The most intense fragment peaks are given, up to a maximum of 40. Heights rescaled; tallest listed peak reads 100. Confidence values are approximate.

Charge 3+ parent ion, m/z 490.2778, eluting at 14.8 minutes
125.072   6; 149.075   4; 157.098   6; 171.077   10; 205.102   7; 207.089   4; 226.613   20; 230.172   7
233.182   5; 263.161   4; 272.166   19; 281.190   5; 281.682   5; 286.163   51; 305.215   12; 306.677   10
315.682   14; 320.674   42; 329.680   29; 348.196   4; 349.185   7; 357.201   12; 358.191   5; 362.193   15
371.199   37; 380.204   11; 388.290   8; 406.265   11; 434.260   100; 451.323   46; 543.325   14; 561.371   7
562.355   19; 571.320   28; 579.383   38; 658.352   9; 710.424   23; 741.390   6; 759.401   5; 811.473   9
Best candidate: [TMTpro]-EHSTMQK[TMTpro]
ID confidence: secure, 99%
Alternatives: nothing close
Explained intensity: 75%
Species: Mus musculus
Labelled peaks: 434.26 -> b1, 286.16 -> b2++, 451.32 -> y1, 320.67 -> b3-H2O++, 579.38 -> y2, 371.20 -> b4-H2O++, 329.68 -> b3++, 571.32 -> b2, 710.42 -> y3, 562.36 -> y2-NH3, 543.33 -> a2, 305.22 -> tag ion, 380.20 -> b4++, 406.27 -> a1, 811.47 -> y4, 658.35 -> b3, 561.37 -> y2-H2O, 741.39 -> b4-H2O, 759.40 -> b4, 281.68 -> y2-NH3++

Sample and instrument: organism=Mus musculus. The peptides come from proteins digested with trypsin. Run on Orbitrap Exploris 480, fragmented with HCD.